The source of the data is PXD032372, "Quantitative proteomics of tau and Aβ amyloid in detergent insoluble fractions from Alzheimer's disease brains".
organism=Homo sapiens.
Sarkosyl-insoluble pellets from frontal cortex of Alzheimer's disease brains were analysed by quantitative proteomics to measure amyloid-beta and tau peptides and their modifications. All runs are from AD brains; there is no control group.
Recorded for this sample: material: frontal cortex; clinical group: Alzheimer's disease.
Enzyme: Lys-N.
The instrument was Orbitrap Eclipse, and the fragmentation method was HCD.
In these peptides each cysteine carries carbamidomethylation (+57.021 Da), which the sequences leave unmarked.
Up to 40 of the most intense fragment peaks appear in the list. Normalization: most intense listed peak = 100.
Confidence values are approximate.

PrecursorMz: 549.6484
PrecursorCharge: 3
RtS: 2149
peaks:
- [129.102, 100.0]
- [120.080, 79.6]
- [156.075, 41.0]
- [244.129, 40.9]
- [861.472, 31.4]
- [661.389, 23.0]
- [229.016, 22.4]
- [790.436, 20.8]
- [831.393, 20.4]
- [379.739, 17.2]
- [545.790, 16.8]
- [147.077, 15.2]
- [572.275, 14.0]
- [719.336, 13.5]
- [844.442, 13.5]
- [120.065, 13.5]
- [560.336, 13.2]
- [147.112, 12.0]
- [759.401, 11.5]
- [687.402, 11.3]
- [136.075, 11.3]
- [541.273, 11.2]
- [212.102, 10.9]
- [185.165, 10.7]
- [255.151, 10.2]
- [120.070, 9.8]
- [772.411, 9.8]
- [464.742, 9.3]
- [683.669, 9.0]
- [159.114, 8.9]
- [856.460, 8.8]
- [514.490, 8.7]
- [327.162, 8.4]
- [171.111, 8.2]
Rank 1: KKITESVAETAQTIK
Match probability: 99%
Not ruled out: nothing close
Monoisotopic mass: 1645.9251 Da
Error: -1.0 ppm
Intensity explained: 35%
Bond coverage: 7 of 14
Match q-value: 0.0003
From protein: Synapse-associated protein 1 (SYAP1, Q96A49)
Precursor neutral mass: 1645.923 Da
Explained peaks: 129.102 (b2++), 147.112 (y1), 560.336 (y5), 661.389 (y6), 687.402 (b6), 772.411 (y7-H2O), 790.436 (y7), 844.442 (y8-NH3), 861.472 (y8)